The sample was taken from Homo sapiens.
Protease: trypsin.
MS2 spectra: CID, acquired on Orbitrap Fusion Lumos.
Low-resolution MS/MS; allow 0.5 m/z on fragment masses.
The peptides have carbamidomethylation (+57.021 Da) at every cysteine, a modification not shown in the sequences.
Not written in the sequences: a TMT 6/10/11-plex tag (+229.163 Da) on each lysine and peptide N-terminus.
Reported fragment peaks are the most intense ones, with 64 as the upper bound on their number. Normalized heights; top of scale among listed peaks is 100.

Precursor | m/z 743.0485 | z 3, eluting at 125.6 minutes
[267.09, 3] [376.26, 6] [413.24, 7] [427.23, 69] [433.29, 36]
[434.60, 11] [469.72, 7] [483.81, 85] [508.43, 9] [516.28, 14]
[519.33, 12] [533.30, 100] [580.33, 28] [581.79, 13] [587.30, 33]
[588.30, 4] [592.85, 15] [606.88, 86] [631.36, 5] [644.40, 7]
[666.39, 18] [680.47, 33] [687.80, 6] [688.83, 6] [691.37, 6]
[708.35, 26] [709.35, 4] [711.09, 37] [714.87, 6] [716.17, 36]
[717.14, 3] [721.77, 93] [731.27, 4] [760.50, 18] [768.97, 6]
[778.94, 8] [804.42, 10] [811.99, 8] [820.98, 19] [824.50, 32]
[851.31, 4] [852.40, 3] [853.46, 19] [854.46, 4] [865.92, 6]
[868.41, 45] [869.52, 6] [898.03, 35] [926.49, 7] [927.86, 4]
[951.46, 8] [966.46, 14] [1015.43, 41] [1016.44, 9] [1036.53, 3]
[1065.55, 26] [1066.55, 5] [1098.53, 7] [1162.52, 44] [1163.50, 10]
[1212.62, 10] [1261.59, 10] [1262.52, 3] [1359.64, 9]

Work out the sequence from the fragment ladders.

The uncharged mass of the precursor at m/z 743.0485 (3+) is 2226.124 Da.

y ladder as read from the C-terminus, with water plus a proton (19.018) as the base:
y1 376.26: +357.24 = K(+229.16)
y2 433.29: +57.03 = G
y3 580.33: +147.04 = tentatively F, or M(+15.99)
y4 708.35: +128.02 = Q
y5 868.41: +160.06 = C(+57.02)
y6 1015.43: +147.02 = F
y7 1162.52: +147.09 = F
y8 1261.59: +99.07 = V
Last y -> MH+ (whole peptide): 965.54 = a gap, not read here

Starting from a proton (1.007), the b series reads from the N-terminus:
b 587.30: +586.29 = tentatively K(+229.16), after taking off the terminal +229.16
b 853.46: +266.16 = a gap that may be E + H (this step gives no order)
b 966.46: +113.00 = L/I
b 1065.55: +99.09 = V
b 1212.62: +147.07 = F
b 1359.64: +147.02 = F

These steps get as far as [586.29 Da][266.16 Da]LVFFCQ[147.04 Da]GK, leaving the gaps open. Leu and Ile weigh the same, so both are written L.

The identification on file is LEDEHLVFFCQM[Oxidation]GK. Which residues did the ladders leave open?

Gap 586.29 -> [TMT6plex]-LED (586.317)
Gap 266.16 -> EH (266.102)
Gap 147.04 -> M[Oxidation] (147.035)
Whole peptide: calculated 2226.122 Da, measured 2226.124.

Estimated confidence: 0.99
Explained peaks:
ion	m/z
y1	376.26
b5++	427.23
y2	433.29
y5++	434.60
b6++	483.81
y6++	508.43
b7++	533.30
y3	580.33
y7++	581.79
b3	587.30
b3 iso1	588.30
b8++	606.88
y8++	631.36
b9++	680.47
y9++	687.80
y4-NH3	691.37
y4	708.35
y4 iso1	709.35
b10++	760.50
y11-H2O++	811.99
y11++	820.98
b11++	824.50
y5-NH3	851.31
b5	853.46
b5 iso1	854.46
y5	868.41
b12++	898.03
b13++	926.49
b6	966.46
y6	1015.43
y6 iso1	1016.44
b7	1065.55
b7 iso1	1066.55
y7	1162.52
y7 iso1	1163.50
b8	1212.62
y8	1261.59
y8 iso1	1262.52
b9	1359.64